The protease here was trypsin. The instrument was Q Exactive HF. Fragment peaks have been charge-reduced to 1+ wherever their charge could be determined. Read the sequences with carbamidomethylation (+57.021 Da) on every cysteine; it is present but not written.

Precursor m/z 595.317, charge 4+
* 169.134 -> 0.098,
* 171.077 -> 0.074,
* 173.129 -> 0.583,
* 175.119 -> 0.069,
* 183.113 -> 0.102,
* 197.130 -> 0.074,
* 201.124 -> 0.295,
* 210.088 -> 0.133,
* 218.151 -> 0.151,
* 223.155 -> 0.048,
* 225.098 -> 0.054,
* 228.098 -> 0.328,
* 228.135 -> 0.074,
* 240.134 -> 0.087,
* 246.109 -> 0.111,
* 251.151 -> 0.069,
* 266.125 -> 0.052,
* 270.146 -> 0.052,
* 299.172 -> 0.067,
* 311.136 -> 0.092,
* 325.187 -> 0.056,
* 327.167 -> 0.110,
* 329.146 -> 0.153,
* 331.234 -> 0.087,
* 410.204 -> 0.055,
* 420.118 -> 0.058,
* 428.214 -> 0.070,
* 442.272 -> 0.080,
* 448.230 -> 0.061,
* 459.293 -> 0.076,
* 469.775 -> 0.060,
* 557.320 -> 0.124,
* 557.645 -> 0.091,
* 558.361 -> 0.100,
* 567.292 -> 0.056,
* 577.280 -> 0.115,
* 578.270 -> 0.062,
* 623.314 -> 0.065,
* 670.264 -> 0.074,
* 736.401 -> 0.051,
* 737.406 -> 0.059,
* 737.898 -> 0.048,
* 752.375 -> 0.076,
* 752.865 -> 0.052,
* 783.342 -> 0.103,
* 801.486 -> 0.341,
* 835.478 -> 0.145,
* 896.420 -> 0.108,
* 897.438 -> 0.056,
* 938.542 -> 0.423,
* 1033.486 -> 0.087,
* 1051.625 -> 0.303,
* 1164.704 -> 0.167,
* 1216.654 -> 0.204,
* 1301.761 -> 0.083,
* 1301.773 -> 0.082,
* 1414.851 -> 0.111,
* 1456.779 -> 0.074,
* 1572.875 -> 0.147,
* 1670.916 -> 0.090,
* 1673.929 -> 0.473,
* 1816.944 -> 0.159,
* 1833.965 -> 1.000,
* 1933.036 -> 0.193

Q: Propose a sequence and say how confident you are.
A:
1) VTGSTVCGSDLHLLHGSVVQLAK (prob. 0.99)

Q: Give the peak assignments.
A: y2 (218.151); y3 (331.234); y4 (459.293); y5 (558.361); y8 (801.486); y9 (938.542); y9 2+ (469.775); y10 (1051.625); y11 (1164.704); y12 (1301.773); y13 (1414.851); y16 (1673.929); y17 (1833.965); y18 (1933.036); b2 (201.124); y17-NH3 (1816.944); b2-H2O (183.113); b3-H2O (240.134); b4-H2O (327.167); b5-H2O (428.214); a2 (173.129); int(LH-CO) (223.155); int(TGS-H2O) (228.098); int(VQ) (228.135); int(TGS) (246.109); int(LH) (251.151); int(CGSD) (420.118)

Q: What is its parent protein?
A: Alcohol dehydrogenase-like N-terminal domain-containing protein (BJF96_g962, A0A2J8EAS2), residues 70 to 92.

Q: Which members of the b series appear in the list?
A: b2.